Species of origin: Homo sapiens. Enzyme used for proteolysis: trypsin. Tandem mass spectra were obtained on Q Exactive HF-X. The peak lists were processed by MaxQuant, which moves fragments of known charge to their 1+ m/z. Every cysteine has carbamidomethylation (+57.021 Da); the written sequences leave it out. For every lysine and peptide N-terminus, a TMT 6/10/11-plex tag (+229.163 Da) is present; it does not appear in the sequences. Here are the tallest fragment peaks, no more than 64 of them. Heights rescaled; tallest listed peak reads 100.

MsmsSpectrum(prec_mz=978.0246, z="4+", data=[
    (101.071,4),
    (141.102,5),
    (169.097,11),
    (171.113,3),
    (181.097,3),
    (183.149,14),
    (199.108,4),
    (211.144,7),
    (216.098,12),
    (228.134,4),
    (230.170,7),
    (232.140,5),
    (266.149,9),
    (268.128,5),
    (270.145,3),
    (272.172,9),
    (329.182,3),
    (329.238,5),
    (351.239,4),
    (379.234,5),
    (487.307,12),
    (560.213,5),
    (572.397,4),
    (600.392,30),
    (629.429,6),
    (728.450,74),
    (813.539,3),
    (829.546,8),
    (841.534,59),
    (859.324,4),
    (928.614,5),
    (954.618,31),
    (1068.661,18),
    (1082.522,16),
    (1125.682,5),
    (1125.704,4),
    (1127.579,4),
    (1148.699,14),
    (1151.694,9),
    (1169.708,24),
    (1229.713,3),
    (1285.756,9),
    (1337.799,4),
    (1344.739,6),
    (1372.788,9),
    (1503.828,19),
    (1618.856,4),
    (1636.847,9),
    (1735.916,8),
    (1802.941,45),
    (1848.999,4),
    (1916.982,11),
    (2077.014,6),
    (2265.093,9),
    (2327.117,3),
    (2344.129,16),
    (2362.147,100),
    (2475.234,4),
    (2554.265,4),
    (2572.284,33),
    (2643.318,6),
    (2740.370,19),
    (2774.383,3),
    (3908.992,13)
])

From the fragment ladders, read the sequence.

Precursor neutral mass is 3908.069 Da (m/z 978.0246, charge state 4+).

y series, read from the C-terminus, beginning at water plus a proton (19.018):
y2 272.172: +253.154 = possibly P + R (order not shown)
y3 629.429: +357.257 = K(+229.16)
y5 829.546: +200.117 = possibly L/I + S, or T + V (order not shown)
y6 928.614: +99.068 = V
y8 1148.699: +220.085 = possibly G + Y (order not shown)
y9 1285.756: +137.057 = H
y10 1372.788: +87.032 = S
y11 1503.828: +131.040 = M
y12 1618.856: +115.028 = D
y14 1802.941: +184.085 = possibly P + S (order not shown)
y15 1916.982: +114.041 = N
y16 2077.014: +160.032 = C(+57.02)
y18 2265.093: +188.079 = possibly G + M, or S + T (order not shown)
y19 2362.147: +97.054 = P
y20 2475.234: +113.087 = L/I
y21 2572.284: +97.050 = P
y22 2643.318: +71.034 = A
y23 2740.370: +97.052 = P
MH+ exceeds the last y ion by 1168.71, corresponding to a stretch that the mass alone does not identify

b ions read from the N-terminal end; the starting point is a proton (1.007):
b1 329.238: +328.231 = V with the terminal +229.16
b3 487.307: +158.069 = possibly A + S, or G + T (order not shown)
b4 600.392: +113.085 = L/I
b5 728.450: +128.058 = Q
b6 841.534: +113.084 = L/I
b7 954.618: +113.084 = L/I
b8 1068.661: +114.043 = N
b9 1169.708: +101.047 = T
b11 1337.799: +168.091 = possibly A + P (order not shown)

What the steps support is V(158.069 Da)LQLLNTPAPLP(188.079 Da)CN(184.085 Da)DMSH(220.085 Da)V(200.117 Da)K(253.154 Da); they leave the rest open. I and L are not distinguished.

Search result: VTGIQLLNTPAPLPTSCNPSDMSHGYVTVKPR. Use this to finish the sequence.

TG weighs 158.069, for the gap of 158.069.
TS weighs 188.080, for the gap of 188.079.
PS weighs 184.085, for the gap of 184.085.
GY weighs 220.085, for the gap of 220.085.
TV weighs 200.116, for the gap of 200.117.
PR weighs 253.154, for the gap of 253.154.
Peptide mass: 3908.069 Da (calculated).

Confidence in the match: almost certain
Peak assignments: 101.071: immonium Q; 141.102: int. PA-28; 169.097: int. PA; 171.113: int. GI; 181.097: int. TP-18; 183.149: int. PL-28; 199.108: int. TP; 211.144: int. PL; 216.098: int. NT; 228.134: int. LN; 230.170: tag ion; 266.149: int. PAP; 270.145: int. TPA; 272.172: y2; 329.182: int. LNT; 329.238: b1; 379.234: int. PAPL; 487.307: b3; 560.213: int. PTSCN; 572.397: a4; 600.392: b4; 629.429: y3; 728.450: b5; 813.539: a6; 829.546: y5; 841.534: b6; 928.614: y6; 954.618: b7; 1068.661: b8; 1082.522: y17^2; 1148.699: y8; 1151.694: b9-18; 1169.708: b9; 1285.756: y9; 1337.799: b11; 1372.788: y10; 1503.828: y11; 1618.856: y12; 1802.941: y14; 1916.982: y15; 2077.014: y16; 2265.093: y18; 2344.129: y19-18; 2362.147: y19; 2475.234: y20; 2554.265: y21-18; 2572.284: y21; 2643.318: y22; 2740.370: y23